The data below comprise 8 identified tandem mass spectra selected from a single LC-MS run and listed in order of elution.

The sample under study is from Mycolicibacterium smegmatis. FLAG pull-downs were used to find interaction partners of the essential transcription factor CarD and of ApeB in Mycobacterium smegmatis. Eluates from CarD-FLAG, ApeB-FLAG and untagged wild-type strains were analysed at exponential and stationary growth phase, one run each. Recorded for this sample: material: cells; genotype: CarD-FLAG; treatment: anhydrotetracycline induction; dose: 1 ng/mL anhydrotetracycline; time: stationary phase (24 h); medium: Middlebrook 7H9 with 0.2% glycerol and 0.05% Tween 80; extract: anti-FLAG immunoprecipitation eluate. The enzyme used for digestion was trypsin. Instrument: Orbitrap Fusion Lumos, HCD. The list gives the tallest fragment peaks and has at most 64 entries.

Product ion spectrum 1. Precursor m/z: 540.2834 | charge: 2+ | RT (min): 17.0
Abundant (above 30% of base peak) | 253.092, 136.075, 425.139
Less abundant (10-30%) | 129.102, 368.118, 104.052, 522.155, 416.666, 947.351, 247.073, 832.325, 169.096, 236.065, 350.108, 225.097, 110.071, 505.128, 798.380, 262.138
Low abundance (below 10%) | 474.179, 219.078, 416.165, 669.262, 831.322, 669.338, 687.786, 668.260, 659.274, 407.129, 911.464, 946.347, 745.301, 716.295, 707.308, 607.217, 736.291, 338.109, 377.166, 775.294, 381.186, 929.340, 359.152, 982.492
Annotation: 669.34 y7, 798.38 y8 +E, 911.46 y9 +I, 982.49 y10 +A, 169.10 b2 +PA, 110.07 imm H
Leading candidate: PAIESGGGHVR
P(correct): 90%
Elemental formula: C45H74N16O15 | Mass error: +0.3 ppm | Source protein: tRNA pseudouridine synthase A (truA, I7FGI9) | Measured neutral mass: 1078.552 Da

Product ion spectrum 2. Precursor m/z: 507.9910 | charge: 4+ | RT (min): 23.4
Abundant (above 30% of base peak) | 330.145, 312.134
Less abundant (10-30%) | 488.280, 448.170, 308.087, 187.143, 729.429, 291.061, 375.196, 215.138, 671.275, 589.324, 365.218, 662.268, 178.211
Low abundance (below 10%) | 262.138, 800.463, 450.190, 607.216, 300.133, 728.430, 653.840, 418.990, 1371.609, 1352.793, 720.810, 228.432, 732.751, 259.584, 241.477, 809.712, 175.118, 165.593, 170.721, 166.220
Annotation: 175.12 y1 +R, 375.20 y3 +AE, 488.28 y4 +L, 589.32 y5 +T, 671.28 b11^2, 720.81 b12^2 +V, 662.27 b11-H2O^2
Leading candidate: EHDC[+57.0215]ETERGINVTLAER
P(correct): 90%
Elemental formula: C81H133N27O32S | Mass error: +0.9 ppm | Source protein: DNA-directed RNA polymerase subunit beta' (rpoC, A0QS66) | Measured neutral mass: 2027.935 Da

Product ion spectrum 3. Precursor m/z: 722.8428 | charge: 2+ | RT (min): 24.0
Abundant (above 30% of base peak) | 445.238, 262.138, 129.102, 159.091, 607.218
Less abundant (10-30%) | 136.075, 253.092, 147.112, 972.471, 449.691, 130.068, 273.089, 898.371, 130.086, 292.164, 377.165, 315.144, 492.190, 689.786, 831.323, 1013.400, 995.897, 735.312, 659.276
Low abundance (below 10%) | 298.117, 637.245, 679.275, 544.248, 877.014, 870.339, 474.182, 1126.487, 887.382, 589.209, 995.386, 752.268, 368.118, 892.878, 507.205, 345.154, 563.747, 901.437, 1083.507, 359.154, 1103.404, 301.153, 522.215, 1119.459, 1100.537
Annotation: 147.11 y1 +K, 445.24 y4 +PNS, 901.44 y8, 972.47 y9 +A, 1100.54 y10 +Q, 345.15 b3 +SAW, 544.25 b5 +QA, 659.28 b6 +D, 129.10 y1-H2O, 130.09 y1-NH3, 1083.51 y10-NH3, 870.34 b8-NH3, 159.09 imm W
Leading candidate: SAWQADNNIPNSK
P(correct): 99%
Elemental formula: C61H93N19O22 | Mass error: -2.2 ppm | Source protein: Acyl-CoA dehydrogenase (fadE23, I7G5N6) | Measured neutral mass: 1443.671 Da

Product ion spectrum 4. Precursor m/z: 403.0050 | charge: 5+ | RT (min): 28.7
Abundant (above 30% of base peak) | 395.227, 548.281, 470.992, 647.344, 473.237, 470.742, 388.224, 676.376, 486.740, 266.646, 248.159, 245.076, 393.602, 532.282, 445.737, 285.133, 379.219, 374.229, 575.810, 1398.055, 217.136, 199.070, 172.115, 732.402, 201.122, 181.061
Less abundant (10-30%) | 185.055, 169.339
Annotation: 248.16 y2 +TK, 395.23 y3 +F, 532.28 y4 +H, 266.65 y4^2, 732.40 y6 +SL, 201.12 b3^2 +MIR, 486.74 y8-H2O^2, 217.14 a2, 548.28 int(IRYD)
Leading candidate: MIRYDKVDEESLHFTK
P(correct): 90%
Elemental formula: C89H139N23O28S | Mass error: +0.3 ppm | Source protein: FAD-containing monooxygenase EthA (ethA, A0R665) | Measured neutral mass: 2009.989 Da

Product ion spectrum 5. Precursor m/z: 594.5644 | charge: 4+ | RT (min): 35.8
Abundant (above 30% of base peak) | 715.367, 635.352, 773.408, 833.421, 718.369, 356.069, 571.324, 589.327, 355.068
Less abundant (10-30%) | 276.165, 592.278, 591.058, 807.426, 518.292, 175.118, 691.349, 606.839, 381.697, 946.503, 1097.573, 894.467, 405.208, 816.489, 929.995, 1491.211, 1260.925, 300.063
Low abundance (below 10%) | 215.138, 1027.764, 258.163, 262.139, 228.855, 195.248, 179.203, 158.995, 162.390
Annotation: 175.12 y1 +R, 571.32 y11^2, 606.84 y12^2 +A, 635.35 y13^2 +G, 715.37 y14^2 +C[+57.0215], 807.43 y16^2 +AL, 592.28 b6, 691.35 b7 +V, 381.70 b8^2 +A, 833.42 b9 +A, 946.50 b10 +L, 405.21 int(YAVA)
Leading candidate: RGSGYAVAALC[+57.0215]GAGGQGDALVLRR
P(correct): 90%
Elemental formula: C99H167N35O31S | Mass error: -0.1 ppm | Source protein: Probable acetyl-CoA acetyltransferase (MSMEG_4920, A0R1Y7) | Measured neutral mass: 2374.228 Da

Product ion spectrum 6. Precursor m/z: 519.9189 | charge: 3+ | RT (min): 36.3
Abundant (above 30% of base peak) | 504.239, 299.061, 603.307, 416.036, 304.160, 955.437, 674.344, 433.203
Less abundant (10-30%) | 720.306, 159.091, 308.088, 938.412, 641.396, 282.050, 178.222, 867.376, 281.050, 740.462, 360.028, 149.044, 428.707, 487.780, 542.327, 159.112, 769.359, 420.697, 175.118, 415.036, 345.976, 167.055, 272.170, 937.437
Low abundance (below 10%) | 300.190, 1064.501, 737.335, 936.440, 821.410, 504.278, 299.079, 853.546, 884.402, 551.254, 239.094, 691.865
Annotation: 175.12 y1 +R, 304.16 y2 +E, 433.20 y3 +E, 504.24 y4 +A, 603.31 y5 +V, 674.34 y6 +A, 821.41 y7 +F, 936.44 y8 +D, 1064.50 y9 +Q, 737.34 b6, 884.40 b7 +F, 955.44 b8 +A, 720.31 b6-NH3, 867.38 b7-NH3, 937.44 b8-H2O, 938.41 b8-NH3, 159.09 imm W
Leading candidate: WGLHQDFAVAEER
P(correct): 99%
Elemental formula: C70H100N20O21 | Mass error: -1.5 ppm | Source protein: DUF4328 domain-containing protein (MSMEI_6256, I7GAT1) | Measured neutral mass: 1556.735 Da

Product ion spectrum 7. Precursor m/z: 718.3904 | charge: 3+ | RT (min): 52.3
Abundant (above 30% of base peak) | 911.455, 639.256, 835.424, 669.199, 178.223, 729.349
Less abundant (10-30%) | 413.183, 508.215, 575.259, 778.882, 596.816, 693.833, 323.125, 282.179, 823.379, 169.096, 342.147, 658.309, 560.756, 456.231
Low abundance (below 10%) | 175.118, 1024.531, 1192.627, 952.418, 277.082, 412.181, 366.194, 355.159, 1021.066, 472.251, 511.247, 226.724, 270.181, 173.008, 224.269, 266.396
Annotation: 175.12 y1 +R, 366.19 y6^2, 658.31 y12^2, 693.83 y13^2 +A, 729.35 y14^2 +A, 778.88 y15^2 +V, 835.42 y16^2 +L, 270.18 int(LGV)
Leading candidate: LTLGVLVAAPSDVADGDDLRR
P(correct): 90%
Elemental formula: C92H157N27O32 | Mass error: +0.3 ppm | Source protein: phosphoserine phosphatase (serB, A0QRA0) | Measured neutral mass: 2152.149 Da
Apparently also in the isolation window: DAPEQGVYSSPAEAIMAM[+15.9949]DR (3+), giving 508.22 y4, 639.26 y5, 823.38 y7, 952.42 y8

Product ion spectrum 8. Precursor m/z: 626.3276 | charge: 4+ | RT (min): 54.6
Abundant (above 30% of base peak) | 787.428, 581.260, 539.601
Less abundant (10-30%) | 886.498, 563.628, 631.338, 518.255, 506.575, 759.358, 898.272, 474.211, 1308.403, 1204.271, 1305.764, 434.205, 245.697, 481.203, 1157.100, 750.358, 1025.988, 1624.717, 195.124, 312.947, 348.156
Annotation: 518.26 y4, 631.34 y5 +I, 787.43 y7 +GV, 886.50 y8 +V, 481.20 b4, 474.21 b8^2, 581.26 b10^2 +VD, 759.36 b13^2 +IKD, 506.58 b13^3, 539.60 b14^3 +V, 750.36 b13-H2O^2
Leading candidate: HLDDVTHEVDIKDVVGVIDEVR
P(correct): 90%
Elemental formula: C108H176N30O38 | Mass error: +2.0 ppm | Source protein: Alcohol dehydrogenase (MSMEG_2079, A0QU52) | Measured neutral mass: 2501.281 Da